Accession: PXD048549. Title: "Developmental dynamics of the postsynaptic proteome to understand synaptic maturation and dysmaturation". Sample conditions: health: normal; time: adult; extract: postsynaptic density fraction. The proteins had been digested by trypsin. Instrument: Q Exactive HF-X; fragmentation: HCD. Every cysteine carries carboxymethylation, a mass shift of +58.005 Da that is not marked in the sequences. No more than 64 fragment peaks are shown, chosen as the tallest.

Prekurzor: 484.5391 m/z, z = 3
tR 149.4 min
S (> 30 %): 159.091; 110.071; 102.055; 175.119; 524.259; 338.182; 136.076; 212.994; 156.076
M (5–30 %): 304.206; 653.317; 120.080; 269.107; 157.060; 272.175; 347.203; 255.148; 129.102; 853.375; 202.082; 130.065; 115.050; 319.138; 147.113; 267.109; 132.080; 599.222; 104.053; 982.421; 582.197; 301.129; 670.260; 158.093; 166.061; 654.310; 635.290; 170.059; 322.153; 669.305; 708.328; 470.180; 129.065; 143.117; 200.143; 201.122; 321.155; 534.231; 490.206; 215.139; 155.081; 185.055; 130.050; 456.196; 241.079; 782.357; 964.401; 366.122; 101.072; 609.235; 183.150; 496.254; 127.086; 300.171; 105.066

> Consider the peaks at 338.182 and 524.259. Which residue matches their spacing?
The match is tryptophan (W): gap 186.077, residue mass 186.079.

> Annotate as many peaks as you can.
y1 175.119; y2 338.182; y3 524.259; y6 853.375; y7 982.421; b2 202.082; b4 470.180; b5 599.222; b6 670.260; y1-NH3 158.093; y2-NH3 321.155; y4-H2O 635.290; b2-NH3 185.055; b5-NH3 582.197; int(HE) 267.109; int(MH) 269.107; imm(E) 102.055; imm(M) 104.053; imm(H) 110.071; imm(Y) 136.076; imm(W) 159.091

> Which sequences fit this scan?
SNMHEAEEWYR
Posterior probability: 99%